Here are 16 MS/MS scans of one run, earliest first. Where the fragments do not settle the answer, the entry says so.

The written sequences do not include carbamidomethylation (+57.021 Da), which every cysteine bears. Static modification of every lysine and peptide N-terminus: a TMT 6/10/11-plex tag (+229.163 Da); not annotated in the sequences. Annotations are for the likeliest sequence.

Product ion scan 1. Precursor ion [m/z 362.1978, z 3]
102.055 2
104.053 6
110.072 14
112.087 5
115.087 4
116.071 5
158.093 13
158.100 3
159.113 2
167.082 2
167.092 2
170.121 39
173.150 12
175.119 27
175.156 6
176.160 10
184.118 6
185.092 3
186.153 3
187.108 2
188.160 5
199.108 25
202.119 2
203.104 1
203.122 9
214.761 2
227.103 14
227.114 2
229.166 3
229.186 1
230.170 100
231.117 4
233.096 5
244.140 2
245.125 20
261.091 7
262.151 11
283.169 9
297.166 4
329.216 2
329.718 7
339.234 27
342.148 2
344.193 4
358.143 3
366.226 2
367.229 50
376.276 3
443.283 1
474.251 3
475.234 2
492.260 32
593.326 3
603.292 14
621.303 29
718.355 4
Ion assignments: y1 +R 175.119; y2 +S 262.151; y4 +MV 492.260; y5 +E 621.303; y6 +P 718.355; b1 +H 367.229; b1^2 184.118; b3 +PE 593.326; b3^2 297.166; y1-17 158.093; y2-18 244.140; y2-17 245.125; y3-17 344.193; y4-18 474.251; y4-17 475.234; y5-18 603.292; a1 339.234; int(VS-28) 159.113; int(VS) 187.108; int(PE-28) 199.108; int(MV-28) 203.122; int(PE) 227.103; int(MV) 231.117; int(EM-28) 233.096; int(EM) 261.091; int(PEM) 358.143; imm E 102.055; imm M 104.053; imm H 110.072; imm R-17 112.087; tag ion 230.170
Best match: HPEMVSR (secure, 99%)

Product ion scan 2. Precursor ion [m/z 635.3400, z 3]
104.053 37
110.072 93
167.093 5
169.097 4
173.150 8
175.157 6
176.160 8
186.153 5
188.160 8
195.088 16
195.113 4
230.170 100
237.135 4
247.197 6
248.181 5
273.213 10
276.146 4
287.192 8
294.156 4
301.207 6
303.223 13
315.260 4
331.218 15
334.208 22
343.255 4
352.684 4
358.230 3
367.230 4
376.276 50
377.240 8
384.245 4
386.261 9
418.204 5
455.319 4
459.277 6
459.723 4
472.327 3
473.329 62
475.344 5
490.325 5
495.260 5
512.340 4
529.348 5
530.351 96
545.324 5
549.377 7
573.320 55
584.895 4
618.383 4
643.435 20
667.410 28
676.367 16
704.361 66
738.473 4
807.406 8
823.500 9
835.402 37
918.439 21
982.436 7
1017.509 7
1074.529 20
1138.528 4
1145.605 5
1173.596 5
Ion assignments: y1 +K 376.276; y2 +P 473.329; y3 +G 530.351; y4 +H 667.410; y4^2 334.208; y6 +GV 823.500; b1 +A 301.207; b2 +G 358.230; b3 +T 459.277; b4 +N 573.320; b5 +M 704.361; b6 +M 835.402; b7 +M[Oxidation] 982.436; b9 +VG 1138.528; y2-18 455.319; y3-18 512.340; b7-64 918.439; b8-64 1017.509; b9-64 1074.529; b10-64 1173.596; a1 273.213; a4 545.324; a5 676.367; a6 807.406; int(HG-28) 167.093; int(HG) 195.088; int(VH) 237.135; int(GVH) 294.156; imm M 104.053; imm H 110.072; tag ion 230.170
Best match: AGTNMMM[Oxidation]VGVHGPK (secure, 99%)

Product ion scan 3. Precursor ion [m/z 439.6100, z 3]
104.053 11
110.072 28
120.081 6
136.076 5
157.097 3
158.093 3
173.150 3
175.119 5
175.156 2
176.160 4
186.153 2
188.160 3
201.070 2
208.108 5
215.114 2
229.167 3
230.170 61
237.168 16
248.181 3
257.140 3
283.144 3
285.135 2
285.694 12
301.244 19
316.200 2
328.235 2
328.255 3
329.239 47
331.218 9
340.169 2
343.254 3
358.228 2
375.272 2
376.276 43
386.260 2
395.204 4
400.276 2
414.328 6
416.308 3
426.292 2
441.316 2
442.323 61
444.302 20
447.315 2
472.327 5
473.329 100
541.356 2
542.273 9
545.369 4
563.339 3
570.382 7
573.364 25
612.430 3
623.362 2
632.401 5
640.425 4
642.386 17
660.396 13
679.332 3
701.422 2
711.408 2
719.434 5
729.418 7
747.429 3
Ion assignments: y1 +K 376.276; y2 +P 473.329; y2^2 237.168; y3 +P 570.382; y3^2 285.694; b1 +V 329.239; b2 +L 442.323; b3 +M 573.364; b4 +S 660.396; b5 +S 747.429; b4-18 642.386; b5-18 729.418; a1 301.244; a2 414.328; a3 545.369; a4 632.401; a5 719.434; imm M 104.053; tag ion 230.170
Best match: VLMSSPPK (probable, 90%)

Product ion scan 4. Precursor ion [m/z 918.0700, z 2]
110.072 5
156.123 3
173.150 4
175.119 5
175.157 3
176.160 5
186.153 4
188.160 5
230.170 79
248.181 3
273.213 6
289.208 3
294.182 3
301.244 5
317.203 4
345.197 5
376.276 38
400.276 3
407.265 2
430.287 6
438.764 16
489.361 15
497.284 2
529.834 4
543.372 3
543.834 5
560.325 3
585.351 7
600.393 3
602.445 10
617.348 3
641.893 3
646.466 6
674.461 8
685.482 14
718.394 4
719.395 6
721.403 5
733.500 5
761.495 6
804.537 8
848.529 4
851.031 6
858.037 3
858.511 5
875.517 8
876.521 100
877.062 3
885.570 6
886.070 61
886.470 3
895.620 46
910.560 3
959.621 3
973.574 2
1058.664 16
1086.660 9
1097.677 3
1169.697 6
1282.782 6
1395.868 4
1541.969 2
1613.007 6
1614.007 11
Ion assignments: y1 +K 376.276; y2 +L 489.361; y3 +L 602.445; y6 +PIM[Oxidation] 959.621; b1 +S 317.203; b2 +K 674.461; b3 +S 761.495; b4 +D 876.521; b5 +P 973.574; b6 +I 1086.660; b6^2 543.834; b7^2 +M[Oxidation] 617.348; y4-64 685.482; y6-64 895.620; y8-64 1097.677; b4-18 858.511; b7-64 1169.697; b8-64 1282.782; b9-64 1395.868; a1 289.208; a2 646.466; a3 733.500; a4 848.529; a6 1058.664; prec-64^2 886.070; int(KSD) 560.325; tag ion 230.170
Best match: SKSDPIM[Oxidation]LLK (secure, 99%)

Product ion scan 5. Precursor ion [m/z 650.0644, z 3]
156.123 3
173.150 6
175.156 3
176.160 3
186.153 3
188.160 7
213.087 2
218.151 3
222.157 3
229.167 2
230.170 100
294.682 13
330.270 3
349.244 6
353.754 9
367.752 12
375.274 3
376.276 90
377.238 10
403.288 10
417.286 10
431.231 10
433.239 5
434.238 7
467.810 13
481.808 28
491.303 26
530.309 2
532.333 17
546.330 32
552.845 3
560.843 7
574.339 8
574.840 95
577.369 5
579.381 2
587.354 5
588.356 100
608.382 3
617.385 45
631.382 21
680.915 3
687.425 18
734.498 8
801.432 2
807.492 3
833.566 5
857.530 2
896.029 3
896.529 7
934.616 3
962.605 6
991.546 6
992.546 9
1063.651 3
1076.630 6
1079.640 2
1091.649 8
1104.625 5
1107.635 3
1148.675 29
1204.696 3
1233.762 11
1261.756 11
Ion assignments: y1 +K 376.276; y2 +D 491.303; y3 +P 588.356; y3^2 294.682; y4 +V 687.425; y6 +GI 857.530; b1 +F 377.238; b2 +K 734.498; b2^2 367.752; b3 +V 833.566; b3^2 417.286; b4 +E 962.605; b4^2 481.808; b5 +E 1091.649; b5^2 546.330; b6 +G 1148.675; b6^2 574.840; b7 +I 1261.756; b7^2 631.382; b8^2 +V 680.915; a1 349.244; a4 934.616; a5 1063.651; a7 1233.762; int(PD) 213.087; tag ion 230.170
Best match: FKVEEGIVPDK (secure, 99%)

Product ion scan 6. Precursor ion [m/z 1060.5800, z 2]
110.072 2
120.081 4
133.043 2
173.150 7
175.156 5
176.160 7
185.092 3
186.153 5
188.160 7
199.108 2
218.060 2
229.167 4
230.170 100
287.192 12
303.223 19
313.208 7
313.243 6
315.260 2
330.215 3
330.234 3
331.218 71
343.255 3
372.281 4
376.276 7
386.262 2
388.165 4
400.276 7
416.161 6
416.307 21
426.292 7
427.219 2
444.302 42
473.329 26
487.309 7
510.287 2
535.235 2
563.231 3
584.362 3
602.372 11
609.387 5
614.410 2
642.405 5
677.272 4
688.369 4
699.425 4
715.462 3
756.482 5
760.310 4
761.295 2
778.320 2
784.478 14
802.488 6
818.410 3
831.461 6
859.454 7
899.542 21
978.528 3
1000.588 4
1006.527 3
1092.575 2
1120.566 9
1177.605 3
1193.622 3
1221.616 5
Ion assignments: y2 +KP 473.329; y3 +E 602.372; y4 +I 715.462; y5 +S 802.488; y6 +P 899.542; y7 +T 1000.588; b1 +T 331.218; b2 +L 444.302; b4 +PT 642.405; b5 +G 699.425; b6 +C 859.454; b7 +F 1006.527; b8 +N 1120.566; b9 +T 1221.616; y3-18 584.362; y5-18 784.478; b2-18 426.292; a1 303.223; a2 416.307; a4 614.410; a6 831.461; a7 978.528; a8 1092.575; a9 1193.622; int(PS) 185.092; int(PT) 199.108; int(GC) 218.060; int(PTGC) 416.161; int(PSIE) 427.219; int(EK) 487.309; int(PTGCF) 563.231; int(PTGCFN) 677.272; imm F 120.081; imm C(cam) 133.043; tag ion 230.170
Best match: TLPTGCFNTPSIEKP (secure, 99%)

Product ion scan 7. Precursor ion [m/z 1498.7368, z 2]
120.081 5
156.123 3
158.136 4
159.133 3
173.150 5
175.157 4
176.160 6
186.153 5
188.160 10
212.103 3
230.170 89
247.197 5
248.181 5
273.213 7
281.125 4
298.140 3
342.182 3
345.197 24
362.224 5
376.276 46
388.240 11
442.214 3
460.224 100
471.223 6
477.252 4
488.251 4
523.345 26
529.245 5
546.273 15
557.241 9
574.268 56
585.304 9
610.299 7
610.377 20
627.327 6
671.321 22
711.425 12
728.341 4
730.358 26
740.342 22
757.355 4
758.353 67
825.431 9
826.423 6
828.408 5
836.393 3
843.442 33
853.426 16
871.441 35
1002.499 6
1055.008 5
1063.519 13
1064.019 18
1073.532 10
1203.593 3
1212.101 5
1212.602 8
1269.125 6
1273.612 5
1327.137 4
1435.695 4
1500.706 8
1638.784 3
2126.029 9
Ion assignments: y1 +K 376.276; y2 +F 523.345; y3 +S 610.377; y4 +T 711.425; y6 +MC 1002.499; y7 +A 1073.532; y9 +AE 1273.612; y12^2 +RPE 828.408; y19^2 1212.101; y20^2 +N 1269.125; b1 +D 345.197; b2 +D 460.224; b3 +N 574.268; b4 +P 671.321; b5 +S 758.353; b6 +L 871.441; b9 +PPF 1212.602; y12-17 1638.784; y19-17^2 1203.593; b2-18 442.214; b3-17 557.241; b5-18 740.342; b6-18 853.426; a3 546.273; a5 730.358; a6 843.442; int(NP) 212.103; int(PEA) 298.140; int(PPF) 342.182; int(PPFE) 471.223; int(PPFER) 627.327; imm F 120.081; tag ion 230.170
Best match: DDNPSLPPFERPEAEAMCTSFK (secure, 99%)

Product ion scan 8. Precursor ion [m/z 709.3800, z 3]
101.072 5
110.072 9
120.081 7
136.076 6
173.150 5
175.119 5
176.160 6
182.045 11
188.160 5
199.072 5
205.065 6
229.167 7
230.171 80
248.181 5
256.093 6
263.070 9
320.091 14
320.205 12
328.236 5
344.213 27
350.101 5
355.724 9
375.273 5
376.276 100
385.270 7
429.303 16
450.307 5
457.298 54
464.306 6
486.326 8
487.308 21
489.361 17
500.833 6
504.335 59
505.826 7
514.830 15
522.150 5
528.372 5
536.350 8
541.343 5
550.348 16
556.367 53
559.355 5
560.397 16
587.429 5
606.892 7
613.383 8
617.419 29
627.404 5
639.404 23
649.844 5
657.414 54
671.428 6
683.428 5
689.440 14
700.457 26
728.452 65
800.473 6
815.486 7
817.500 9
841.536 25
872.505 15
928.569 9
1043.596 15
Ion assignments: y1 +K 376.276; y2 +Q 504.335; y3 +L 617.419; b1 +N 344.213; b2 +L 457.298; b3 +V 556.367; b4 +T 657.414; b5 +A 728.452; b6 +L 841.536; b7 +S 928.569; b8 +D 1043.596; y2-18 486.326; y2-17 487.308; y5-64 815.486; y6-64 872.505; b4-18 639.404; a2 429.303; a3 528.372; a5 700.457; int(M[Oxidation]G) 205.065; int(DM[Oxidation]) 263.070; int(DM[Oxidation]G) 320.091; int(SDM[Oxidation]) 350.101; imm Q 101.072; tag ion 230.171
Best match: NLVTALSDM[Oxidation]GDM[Oxidation]LQK (secure, 99%)

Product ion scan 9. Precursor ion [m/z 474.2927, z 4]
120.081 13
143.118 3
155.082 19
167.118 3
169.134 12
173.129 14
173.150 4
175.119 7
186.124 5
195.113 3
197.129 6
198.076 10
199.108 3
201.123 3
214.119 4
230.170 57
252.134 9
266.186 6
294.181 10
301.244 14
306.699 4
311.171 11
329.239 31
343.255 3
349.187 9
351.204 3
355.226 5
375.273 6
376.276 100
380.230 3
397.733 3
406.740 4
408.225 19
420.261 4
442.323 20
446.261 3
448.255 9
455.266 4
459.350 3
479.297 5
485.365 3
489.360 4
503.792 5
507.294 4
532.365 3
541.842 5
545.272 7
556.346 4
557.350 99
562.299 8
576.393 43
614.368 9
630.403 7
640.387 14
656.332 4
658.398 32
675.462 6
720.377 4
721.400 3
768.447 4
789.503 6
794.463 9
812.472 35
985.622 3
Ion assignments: y1 +K 376.276; y3 +TV 576.393; y4 +V 675.462; y5 +N 789.503; y7 +PV 985.622; y8^2 +P 541.842; b1 +V 329.239; b2 +L 442.323; b3 +D 557.350; b4 +T 658.398; b6 +PG 812.472; b4-18 640.387; b6-18 794.463; a1 301.244; a4 630.403; int(PG) 155.082; int(PP-28) 167.118; int(PV-28) 169.134; int(VT-28) 173.129; int(VN-28) 186.124; int(PP) 195.113; int(PV) 197.129; int(TP) 199.108; int(VT) 201.123; int(VN) 214.119; int(PGP) 252.134; int(PPV) 294.181; int(PVN) 311.171; int(PGPP) 349.187; int(GPPV) 351.204; int(PPVN) 408.225; int(PGPPV) 448.255; int(PPVNV) 507.294; int(PGPPVN) 562.299; tag ion 230.170
Best match: VLDTPGPPVNVTVK (secure, 99%)

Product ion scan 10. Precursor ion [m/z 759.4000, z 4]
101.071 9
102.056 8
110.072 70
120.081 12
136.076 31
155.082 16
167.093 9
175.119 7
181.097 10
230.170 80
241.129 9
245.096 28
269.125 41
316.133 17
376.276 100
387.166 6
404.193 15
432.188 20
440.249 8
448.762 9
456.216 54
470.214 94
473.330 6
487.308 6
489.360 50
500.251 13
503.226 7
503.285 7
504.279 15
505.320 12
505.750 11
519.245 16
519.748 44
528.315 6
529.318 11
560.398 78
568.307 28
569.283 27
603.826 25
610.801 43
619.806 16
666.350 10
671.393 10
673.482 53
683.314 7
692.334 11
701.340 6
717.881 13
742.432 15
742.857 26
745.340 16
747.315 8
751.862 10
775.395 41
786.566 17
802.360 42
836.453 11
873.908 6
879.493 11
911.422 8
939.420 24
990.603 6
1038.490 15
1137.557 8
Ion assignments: y1 +K 376.276; y2 +I 489.360; y3 +A 560.398; y4 +I 673.482; y5 +L 786.566; b2 +EC 519.245; b4 +PE 745.340; b5 +G 802.360; b6 +H 939.420; b6^2 470.214; b7 +V 1038.490; b7^2 519.748; b8 +V 1137.557; b8^2 569.283; b9^2 +T 619.806; b10^2 +Y 701.340; b11^2 +T 751.862; b13^2 +PM[Oxidation] 873.908; b9-18^2 610.801; b10-18^2 692.334; b11-18^2 742.857; a6 911.422; int(PG) 155.082; int(PM[Oxidation]) 245.096; int(PGN) 269.125; int(PM[Oxidation]A) 316.133; int(PGNY) 432.188; int(NYLI) 504.279; imm E 102.056; imm H 110.072; imm Y 136.076; tag ion 230.170
Best match: ECPEGHVVTYTPM[Oxidation]APGNYLIAIK (secure, 99%)

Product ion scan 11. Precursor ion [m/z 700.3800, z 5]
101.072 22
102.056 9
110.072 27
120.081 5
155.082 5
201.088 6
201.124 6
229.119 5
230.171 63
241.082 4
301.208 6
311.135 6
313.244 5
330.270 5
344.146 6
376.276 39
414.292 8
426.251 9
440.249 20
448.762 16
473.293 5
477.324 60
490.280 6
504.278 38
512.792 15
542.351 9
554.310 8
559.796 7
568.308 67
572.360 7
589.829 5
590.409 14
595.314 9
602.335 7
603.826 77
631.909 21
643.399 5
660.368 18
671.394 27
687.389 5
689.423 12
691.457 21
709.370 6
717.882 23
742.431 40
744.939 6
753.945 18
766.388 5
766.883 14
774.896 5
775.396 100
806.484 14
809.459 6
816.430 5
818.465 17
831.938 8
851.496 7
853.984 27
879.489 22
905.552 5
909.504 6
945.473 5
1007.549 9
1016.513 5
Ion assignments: y1 +K 376.276; b1 +A 301.208; b2 +L 414.292; b3 +Q 542.351; b4 +E 671.394; b5 +A 742.431; b6 +H 879.489; b6^2 440.249; b7 +Q 1007.549; b7^2 504.278; b8^2 +Q 568.308; b8-17^2 559.796; a4 643.399; a6 851.496; int(LDD) 344.146; int(DKV) 572.360; int(EDK) 602.335; imm Q 101.072; imm E 102.056; imm H 110.072; tag ion 230.171
Best match: ALQEAHQQTLDDLQAEEDKVNSLSK (probable, 90%)

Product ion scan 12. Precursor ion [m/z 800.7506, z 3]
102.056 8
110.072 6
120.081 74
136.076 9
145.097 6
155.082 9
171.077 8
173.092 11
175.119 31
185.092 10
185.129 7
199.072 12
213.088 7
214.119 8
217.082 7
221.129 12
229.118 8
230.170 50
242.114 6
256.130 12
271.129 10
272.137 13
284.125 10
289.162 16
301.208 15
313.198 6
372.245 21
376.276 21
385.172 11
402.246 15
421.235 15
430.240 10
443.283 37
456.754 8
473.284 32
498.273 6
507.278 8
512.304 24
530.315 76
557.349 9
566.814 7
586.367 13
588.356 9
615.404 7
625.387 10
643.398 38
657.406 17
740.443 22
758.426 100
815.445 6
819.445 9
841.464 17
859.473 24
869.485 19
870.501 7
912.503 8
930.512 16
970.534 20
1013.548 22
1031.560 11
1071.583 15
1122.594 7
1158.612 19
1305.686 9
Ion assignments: y1 +R 175.119; y2 +N 289.162; y3 +L 402.246; y4 +A 473.284; y5 +L 586.367; y6 +A 657.406; b1 +A 301.208; b2 +A 372.245; b3 +A 443.283; b4 +S 530.315; b5 +L 643.398; b6 +D 758.426; b7 +T 859.473; b8 +A 930.512; b9 +T 1031.560; y2-17 272.137; y7-64 740.443; y8-64 869.485; y9-64 970.534; y10-64 1071.583; y11-64 1158.612; y12-64 1305.686; b4-18 512.304; b5-18 625.387; b7-18 841.464; b8-18 912.503; b9-18 1013.548; a5 615.404; int(TA-28) 145.097; int(TA-18) 155.082; int(TA) 173.092; int(AL) 185.129; int(DT-18) 199.072; int(DT) 217.082; int(LD) 229.118; imm E 102.056; imm F 120.081; tag ion 230.170
Best match: AAASLDTATFSTTEM[Oxidation]ALALNR (secure, 99%)

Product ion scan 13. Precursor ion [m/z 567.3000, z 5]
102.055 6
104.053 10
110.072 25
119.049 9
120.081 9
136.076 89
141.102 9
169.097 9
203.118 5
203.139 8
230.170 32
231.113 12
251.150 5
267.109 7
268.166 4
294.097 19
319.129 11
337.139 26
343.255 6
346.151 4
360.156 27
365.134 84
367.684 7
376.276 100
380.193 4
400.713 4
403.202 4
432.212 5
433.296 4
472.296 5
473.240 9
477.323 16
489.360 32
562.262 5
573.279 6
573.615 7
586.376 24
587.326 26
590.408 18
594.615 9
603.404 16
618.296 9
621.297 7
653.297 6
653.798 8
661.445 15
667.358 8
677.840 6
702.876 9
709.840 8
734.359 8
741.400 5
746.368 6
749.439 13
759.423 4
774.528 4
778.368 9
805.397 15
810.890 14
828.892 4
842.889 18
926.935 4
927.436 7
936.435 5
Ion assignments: y1 +K 376.276; y2 +L 489.360; y3 +N 603.404; b1 +I 343.255; b2 +E 472.296; b3 +D 587.326; b4 +M[Oxidation] 734.359; b5 +A 805.397; b6 +M 936.435; b9^2 +MTH 653.297; b10^2 +L 709.840; b11^2 +H 778.368; b12^2 +E 842.889; b12^3 562.262; y3-17 586.376; y4-17 749.439; b5-64 741.400; int(HL) 251.150; int(HE) 267.109; int(LHE) 380.193; imm E 102.055; imm M 104.053; imm H 110.072; imm Y 136.076; tag ion 230.170; b9^2+i 653.798
Best match: IEDM[Oxidation]AMMTHLHEP[Oxidation]GVLYNLK (favoured, 80%) or IEDM[Oxidation]AMM[Oxidation]THLHEPGVLYNLK (outside chance, 15%)
Too few site-determining ions to place the modification firmly.

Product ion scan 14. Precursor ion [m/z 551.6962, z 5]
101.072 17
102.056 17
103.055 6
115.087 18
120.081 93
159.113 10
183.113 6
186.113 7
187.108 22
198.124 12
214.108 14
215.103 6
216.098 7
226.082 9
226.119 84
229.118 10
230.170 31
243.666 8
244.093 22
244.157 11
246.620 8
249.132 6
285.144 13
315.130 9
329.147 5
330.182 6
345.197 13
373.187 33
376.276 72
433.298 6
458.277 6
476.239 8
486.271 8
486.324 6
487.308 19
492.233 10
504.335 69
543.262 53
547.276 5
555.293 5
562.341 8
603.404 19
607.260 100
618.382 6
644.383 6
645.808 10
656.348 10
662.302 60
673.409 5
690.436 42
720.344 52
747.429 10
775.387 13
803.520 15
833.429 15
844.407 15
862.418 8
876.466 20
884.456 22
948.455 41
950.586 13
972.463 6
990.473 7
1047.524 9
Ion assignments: y1 +K 376.276; y2 +Q 504.335; y3 +V 603.404; y4 +S 690.436; y5 +L 803.520; y6 +F 950.586; b1 +D 345.197; b2 +M[Oxidation] 492.233; b3 +D 607.260; b4 +L 720.344; b5 +I 833.429; b6 +D 948.455; b7 +V 1047.524; y2-18 486.324; y2-17 487.308; y2-17^2 244.157; y4-17 673.409; b3-64 543.262; b4-64 656.348; b6-64 884.456; int(SV-28) 159.113; int(SV) 187.108; int(PQ-28) 198.124; int(DV) 215.103; int(NE-28) 216.098; int(NE-18) 226.082; int(PQ) 226.119; int(DL) 229.118; int(NE) 244.093; int(NEA) 315.130; int(DVN) 329.147; int(PQF) 373.187; int(PQFL) 486.271; imm Q 101.072; imm E 102.056; imm F 120.081; tag ion 230.170
Best match: DM[Oxidation]DLIDVNEAFAPQFLSVQK (secure, 99%)

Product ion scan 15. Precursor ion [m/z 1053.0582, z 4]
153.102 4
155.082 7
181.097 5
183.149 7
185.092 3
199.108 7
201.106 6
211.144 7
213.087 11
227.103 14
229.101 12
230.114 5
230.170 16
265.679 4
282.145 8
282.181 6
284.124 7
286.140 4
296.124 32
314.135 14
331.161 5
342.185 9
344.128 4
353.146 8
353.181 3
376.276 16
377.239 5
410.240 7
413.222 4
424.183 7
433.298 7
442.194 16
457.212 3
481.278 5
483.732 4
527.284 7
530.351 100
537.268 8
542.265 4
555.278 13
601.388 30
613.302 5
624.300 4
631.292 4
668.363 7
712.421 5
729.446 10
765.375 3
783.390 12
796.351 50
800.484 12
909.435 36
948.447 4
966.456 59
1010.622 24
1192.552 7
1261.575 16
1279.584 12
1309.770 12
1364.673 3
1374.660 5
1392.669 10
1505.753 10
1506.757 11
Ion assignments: y1 +K 376.276; y2 +G 433.298; y3 +P 530.351; y3^2 265.679; y4 +A 601.388; y5 +Q 729.446; y6 +A 800.484; y8 +PL 1010.622; y11 +PTT 1309.770; b1 +F 377.239; b2 +C 537.268; b3 +S 624.300; b5 +GD 796.351; b6 +L 909.435; b7 +G 966.456; b9 +PE 1192.552; b10 +S 1279.584; b11 +I 1392.669; b12 +L 1505.753; y5-17 712.421; b7-18 948.447; b10-18 1261.575; b11-18 1374.660; a11 1364.673; int(GP) 155.082; int(PT-18) 181.097; int(LP-28) 183.149; int(PD-28) 185.092; int(PT) 199.108; int(PM-28) 201.106; int(LP) 211.144; int(PD) 213.087; int(PE) 227.103; int(PM) 229.101; int(TQ) 230.114; int(PLA) 282.181; int(GPE) 284.124; int(GDL) 286.140; int(PES-18) 296.124; int(PES) 314.135; int(PML) 342.185; int(DPM) 344.128; int(PLAQ) 410.240; int(PMLA) 413.222; int(PDTQ) 442.194; int(LDPM) 457.212; int(PLAQA) 481.278; int(PMLAE) 542.265; int(PDTQL) 555.278; int(PMLAEA) 613.302; int(PDTQLL) 668.363; tag ion 230.170; b12+i 1506.757
Best match: FCSGDLGPESILPDTQLLDPMLAEAPTTPLAQAPGK (secure, 99%)

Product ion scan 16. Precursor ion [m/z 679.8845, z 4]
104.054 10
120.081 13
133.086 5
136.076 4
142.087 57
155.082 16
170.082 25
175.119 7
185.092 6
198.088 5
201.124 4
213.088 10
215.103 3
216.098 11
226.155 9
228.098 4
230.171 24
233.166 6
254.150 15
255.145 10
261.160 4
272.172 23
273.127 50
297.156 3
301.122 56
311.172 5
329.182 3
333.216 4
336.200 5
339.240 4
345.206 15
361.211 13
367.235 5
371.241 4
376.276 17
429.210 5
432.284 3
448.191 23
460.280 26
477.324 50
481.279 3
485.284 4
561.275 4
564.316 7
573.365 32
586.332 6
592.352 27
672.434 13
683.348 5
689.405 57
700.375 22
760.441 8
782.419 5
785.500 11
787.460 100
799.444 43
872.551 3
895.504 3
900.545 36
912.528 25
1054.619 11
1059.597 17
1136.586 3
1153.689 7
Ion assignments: y1 +K 376.276; y2 +T 477.324; y3 +D 592.352; y4 +P 689.405; y4^2 345.206; y5 +A 760.441; y9 1136.586; y13^2 782.419; b1 +M 361.211; b2 +V 460.280; b3 +L 573.365; b4 +V 672.434; b5 +D 787.460; b6 +L 900.545; b8 +PG 1054.619; b9 +V 1153.689; y4-18^2 336.200; a1 333.216; a2 432.284; a6 872.551; int(PG) 155.082; int(PD-28) 185.092; int(NT-18) 198.088; int(TV) 201.124; int(PD) 213.088; int(VD) 215.103; int(NT) 216.098; int(PGV) 254.150; int(INT-18) 311.172; int(INT) 329.182; int(LPGV) 367.235; int(PGVIN) 481.279; imm M 104.054; tag ion 230.171
Best match: MVLVDLPGVINTVTSGMAPDTK (secure, 99%)

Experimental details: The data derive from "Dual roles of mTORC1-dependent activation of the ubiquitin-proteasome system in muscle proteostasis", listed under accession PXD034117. The sample was sourced from Mus musculus. Sample details: material: skeletal muscle. Digestion: trypsin. Instrument = Q Exactive HF.